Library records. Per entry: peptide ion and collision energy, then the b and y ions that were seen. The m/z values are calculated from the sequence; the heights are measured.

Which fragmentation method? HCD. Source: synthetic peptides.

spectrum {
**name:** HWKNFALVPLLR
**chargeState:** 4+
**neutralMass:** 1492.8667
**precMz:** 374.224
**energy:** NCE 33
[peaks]
175.119; 0.72 (y1+)
249.674; 0.47 (y4++)
288.203; 0.94 (y2+)
324.146; 0.28 (b2+)
357.180; 0.04 (b5++)
392.698; 0.17 (b6++)
401.287; 0.79 (y3+)
449.240; 0.15 (b7++)
452.240; 0.03 (b3+)
498.340; 1.00 (y4+)
498.774; 0.05 (b8++)
566.283; 0.04 (b4+)
713.352; 0.05 (b5+)
784.389; 0.11 (b6+)
897.473; 0.05 (b7+)
}

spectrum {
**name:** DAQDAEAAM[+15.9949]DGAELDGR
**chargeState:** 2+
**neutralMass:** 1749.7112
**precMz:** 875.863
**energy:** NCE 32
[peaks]
175.119; 0.09 (y1+)
187.071; 0.49 (b2+)
232.140; 0.97 (y2+)
315.130; 0.48 (b3+)
347.167; 0.35 (y3+)
430.157; 0.37 (b4+)
460.251; 0.34 (y4+)
490.211; 0.02 (y9++)
501.194; 0.26 (b5+)
561.248; 0.02 (y11++)
589.294; 0.28 (y5+)
630.237; 0.15 (b6+)
660.331; 0.11 (y6+)
701.274; 0.13 (b7+)
717.353; 1.00 (y7+)
772.311; 0.07 (b8+)
832.380; 0.60 (y8+)
979.415; 0.44 (y9+)
1050.452; 0.69 (y10+)
1121.489; 0.84 (y11+)
1250.532; 0.45 (y12+)
1321.569; 0.25 (y13+)
1436.596; 0.24 (y14+)
}

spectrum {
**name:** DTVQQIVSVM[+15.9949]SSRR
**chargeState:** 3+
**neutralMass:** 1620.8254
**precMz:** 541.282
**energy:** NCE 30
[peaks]
175.119; 0.05 (y1+)
217.082; 0.19 (b2+)
316.150; 0.03 (b3+)
419.714; 0.10 (y7++)
469.248; 0.23 (y8++)
525.790; 0.26 (y9++)
589.819; 0.63 (y10++)
653.848; 1.00 (y11++)
703.383; 0.47 (y12++)
}

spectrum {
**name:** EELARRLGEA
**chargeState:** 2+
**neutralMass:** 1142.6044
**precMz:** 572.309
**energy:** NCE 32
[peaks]
259.092; 0.25 (b2+)
443.267; 1.00 (y8++)
507.788; 0.75 (y9++)
527.786; 0.75 (b9++)
755.416; 0.75 (b6+)
868.500; 0.50 (b7+)
}